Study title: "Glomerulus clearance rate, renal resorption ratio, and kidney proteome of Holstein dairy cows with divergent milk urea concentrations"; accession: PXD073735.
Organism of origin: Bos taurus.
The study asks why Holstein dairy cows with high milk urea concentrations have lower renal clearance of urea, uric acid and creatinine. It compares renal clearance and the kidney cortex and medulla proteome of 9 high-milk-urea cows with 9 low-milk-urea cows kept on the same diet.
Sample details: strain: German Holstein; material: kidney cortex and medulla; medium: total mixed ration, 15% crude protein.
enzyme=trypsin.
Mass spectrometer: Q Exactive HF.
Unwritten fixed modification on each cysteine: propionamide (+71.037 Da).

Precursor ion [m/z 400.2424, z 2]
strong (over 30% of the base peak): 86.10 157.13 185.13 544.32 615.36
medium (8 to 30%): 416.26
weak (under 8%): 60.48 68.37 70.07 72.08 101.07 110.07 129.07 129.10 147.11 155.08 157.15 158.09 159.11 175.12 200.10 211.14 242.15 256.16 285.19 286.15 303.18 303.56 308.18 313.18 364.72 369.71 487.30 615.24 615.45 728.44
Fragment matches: 86.10: Imm-L/I, 101.07: Imm-Q, 129.07: int AG, 157.13: a2, 158.09: y1-NH3, 175.12: y1, 185.13: b2, 200.10: int AGA, 242.15: int LQ, 256.16: b3, 285.19: a4, 286.15: y2-NH3, 303.18: y2, 308.18: y6++, 313.18: b4, 364.72: y7++, 416.26: y3, 487.30: y4, 544.32: y5, 615.36: y6, 728.44: y7
Proposed sequence: ALAGALQR - very high
Modified residues: none
Chemical formula: C34H62N12O10
Precursor mass error: -1.2 ppm
Intensity explained: 94%
Cleavages seen: 7 of 7
Source protein: Glutathione hydrolase (GGT1, G3N2D8)
Protein positions: 172-179
Organism: Bos taurus
Measured neutral mass: 798.470 Da
Stretches of unproven order: none